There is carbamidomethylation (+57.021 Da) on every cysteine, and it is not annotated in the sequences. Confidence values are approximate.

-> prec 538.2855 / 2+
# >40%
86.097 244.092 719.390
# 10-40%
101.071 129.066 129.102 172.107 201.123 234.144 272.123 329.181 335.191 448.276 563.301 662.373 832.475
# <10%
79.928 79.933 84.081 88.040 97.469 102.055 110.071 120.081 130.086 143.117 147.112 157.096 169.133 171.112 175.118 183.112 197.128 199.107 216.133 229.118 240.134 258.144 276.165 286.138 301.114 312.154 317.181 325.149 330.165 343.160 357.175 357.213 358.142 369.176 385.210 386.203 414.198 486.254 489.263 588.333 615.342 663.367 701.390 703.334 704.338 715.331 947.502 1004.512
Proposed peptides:
* AGDLGVDLTSK 99%
Calculated mass: 1074.5557 Da
Precursor mass error: +0.7 ppm
Intensity explained: 81%
Bond coverage: 9 of 10
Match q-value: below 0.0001
Protein match: Electron transfer flavoprotein subunit beta (Etfb, Q9DCW4)
Residues: 211-221
Protein's organism: Mus musculus
Order taken from the database: A1-G2
Fragment ions: 84.081 [imm. K-NH3], 86.097 [imm. L/I], 88.040 [imm. D], 101.071 [a_2], 129.066 [b_2], 129.102 [y_1-H2O], 130.086 [y_1-NH3], 143.117 [int LG-CO], 147.112 [y_1], 157.096 [int GV], 171.112 [int LG], 201.123 [int DL-CO], 216.133 [y_2-H2O], 229.118 [int DL], 234.144 [y_2], 244.092 [b_3], 272.123 [int GVD], 286.138 [int GDL], 312.154 [int DLT-H2O], 317.181 [y_3-H2O], 329.181 [a_4], 330.165 [int DLT], 335.191 [y_3], 343.160 [int GDLG], 357.175 [b_4], 385.210 [int DLGV], 386.203 [a_5], 414.198 [b_5], 448.276 [y_4], 563.301 [y_5], 662.373 [y_6], 719.390 [y_7], 832.475 [y_8], 947.502 [y_9]

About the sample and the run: Organism: Mus musculus. Recorded for this sample: genotype: wild type. The digestion used trypsin. Recorded with HCD fragmentation (instrument: Q Exactive Plus).